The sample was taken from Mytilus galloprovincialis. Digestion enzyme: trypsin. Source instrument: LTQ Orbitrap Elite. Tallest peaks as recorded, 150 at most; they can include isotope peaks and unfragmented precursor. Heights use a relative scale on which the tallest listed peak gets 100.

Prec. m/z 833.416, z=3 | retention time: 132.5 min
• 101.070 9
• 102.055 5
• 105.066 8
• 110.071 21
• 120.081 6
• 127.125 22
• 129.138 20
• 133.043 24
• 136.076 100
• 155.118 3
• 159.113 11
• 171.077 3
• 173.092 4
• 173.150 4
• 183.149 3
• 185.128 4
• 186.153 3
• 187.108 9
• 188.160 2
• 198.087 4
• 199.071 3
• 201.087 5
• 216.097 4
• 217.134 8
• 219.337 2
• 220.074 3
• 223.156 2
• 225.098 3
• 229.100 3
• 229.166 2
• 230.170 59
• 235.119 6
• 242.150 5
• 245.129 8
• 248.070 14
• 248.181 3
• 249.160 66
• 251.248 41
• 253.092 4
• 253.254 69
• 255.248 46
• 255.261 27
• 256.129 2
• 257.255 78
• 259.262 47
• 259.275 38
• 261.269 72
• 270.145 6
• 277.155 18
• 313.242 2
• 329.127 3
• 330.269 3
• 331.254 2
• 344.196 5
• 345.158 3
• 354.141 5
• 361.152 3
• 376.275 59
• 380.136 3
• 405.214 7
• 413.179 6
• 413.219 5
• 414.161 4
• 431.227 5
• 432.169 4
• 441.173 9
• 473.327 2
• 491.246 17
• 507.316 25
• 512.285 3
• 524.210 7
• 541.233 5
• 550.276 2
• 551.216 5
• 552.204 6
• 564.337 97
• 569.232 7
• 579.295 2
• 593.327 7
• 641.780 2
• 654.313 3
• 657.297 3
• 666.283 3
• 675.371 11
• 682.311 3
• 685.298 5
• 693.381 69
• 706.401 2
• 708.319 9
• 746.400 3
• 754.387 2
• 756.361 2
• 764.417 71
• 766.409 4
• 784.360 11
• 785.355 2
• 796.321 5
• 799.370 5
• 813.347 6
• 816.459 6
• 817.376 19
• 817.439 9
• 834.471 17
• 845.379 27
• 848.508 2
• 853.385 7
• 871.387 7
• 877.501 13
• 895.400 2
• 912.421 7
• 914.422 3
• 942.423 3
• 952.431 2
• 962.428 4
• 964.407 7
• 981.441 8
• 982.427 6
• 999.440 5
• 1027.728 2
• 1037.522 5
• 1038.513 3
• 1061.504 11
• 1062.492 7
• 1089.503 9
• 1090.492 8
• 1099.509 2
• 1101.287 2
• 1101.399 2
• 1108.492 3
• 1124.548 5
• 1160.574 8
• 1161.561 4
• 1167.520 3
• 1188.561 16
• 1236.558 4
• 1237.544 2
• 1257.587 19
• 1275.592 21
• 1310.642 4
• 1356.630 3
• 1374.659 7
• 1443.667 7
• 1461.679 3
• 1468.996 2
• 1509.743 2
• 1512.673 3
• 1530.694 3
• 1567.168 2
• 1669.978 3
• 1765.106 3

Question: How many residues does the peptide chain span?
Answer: 20 residues.

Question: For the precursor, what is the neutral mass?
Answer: Computed: 2497.226 Da. Method: (m/z − 1.00728) × 3.

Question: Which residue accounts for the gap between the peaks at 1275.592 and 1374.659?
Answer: The gap is 99.067, which matches valine (V), residue mass 99.068.

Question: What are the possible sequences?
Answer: YLQSTDHPFVSVSC(cam)LAEGMK(tmt)
Estimated confidence: very high

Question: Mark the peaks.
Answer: 136.076 immonium Y, 564.337 y3, 764.417 y5, 693.381 y4, 249.160 a2, 376.275 y1, 230.170 tag ion, 845.379 b7, 507.316 y2, 133.043 immonium C(cam), 127.125 reporter ion, 110.071 immonium H, 1275.592 b11, 129.138 reporter ion, 1257.587 b11-H2O, 277.155 b2, 1188.561 b10, 248.070 internal-SC(cam), 877.501 y6, 159.113 internal-VS-CO, 675.371 y4-H2O, 1061.504 a9, 441.173 internal-STDH, 1089.503 b9, 101.070 immonium Q, 708.319 b6, 187.108 internal-VS, 245.129 internal-PF, 217.134 internal-PF-CO, 1160.574 a10, 1374.659 b12, 405.214 b3, 235.119 internal-HP, 120.081 immonium F, 242.150 internal-LQ, 344.196 internal-PFV, 102.055 immonium E, 354.141 internal-TDH, 431.227 internal-PFVS, 201.087 internal-AE, 1037.522 y7, 185.128 internal-LA, 173.092 internal-AE-CO, 253.092 internal-DH, 432.169 internal-QSTD, 198.087 internal-QS-H2O, 216.097 internal-QS, 361.152 internal-SC(cam)L, 225.098 internal-DH-CO, 746.400 y5-H2O, 220.074 internal-SC(cam)-CO, 942.423 b8, 345.158 internal-C(cam)LA